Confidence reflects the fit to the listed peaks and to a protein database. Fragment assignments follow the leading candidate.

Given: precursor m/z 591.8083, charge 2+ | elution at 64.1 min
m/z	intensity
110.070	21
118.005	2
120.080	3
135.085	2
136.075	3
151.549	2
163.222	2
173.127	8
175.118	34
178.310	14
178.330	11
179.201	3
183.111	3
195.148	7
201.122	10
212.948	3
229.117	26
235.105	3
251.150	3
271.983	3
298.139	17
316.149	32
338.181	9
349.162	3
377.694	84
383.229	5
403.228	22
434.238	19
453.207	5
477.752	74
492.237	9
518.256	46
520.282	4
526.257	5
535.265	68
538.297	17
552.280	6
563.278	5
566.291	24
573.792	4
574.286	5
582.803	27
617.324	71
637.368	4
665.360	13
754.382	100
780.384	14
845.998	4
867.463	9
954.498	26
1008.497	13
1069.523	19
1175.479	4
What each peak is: 175.12 [y1] | 403.23 [y3] | 518.26 [y4] | 617.32 [y5] | 754.38 [y6] | 377.69 [y6++] | 867.46 [y7] | 434.24 [y7++] | 954.50 [y8] | 477.75 [y8++] | 1069.52 [y9] | 535.27 [y9++] | 229.12 [b2] | 316.15 [b3] | 566.29 [b5] | 665.36 [b6] | 780.38 [b7] | 1008.50 [b9] | 526.26 [y9-H2O++] | 298.14 [b3-H2O] | 201.12 [a2] | 538.30 [a5] | 637.37 [a6] | 582.80 [prec-H2O++] | 251.15 [internal LH] | 338.18 [internal SLH] | 453.21 [internal DSLH] | 110.07 [H immonium]
Likeliest peptide: IDSLHVDLDR
Assignment confidence: near certain
Chemical formula: C50H83N15O18 | Monoisotopic mass: 1181.6041 Da | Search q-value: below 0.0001 | Observed mass: 1181.602 Da

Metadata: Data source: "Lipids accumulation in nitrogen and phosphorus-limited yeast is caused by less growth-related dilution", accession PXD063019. Species listed for the study: Yarrowia lipolytica and Rhodotorula toruloides. Conditions of this sample: strain: IFO0880; material: cells; method: label-free data-dependent acquisition, Orbitrap Fusion Lumos. The proteins had been digested by trypsin. Ions fragmented via HCD.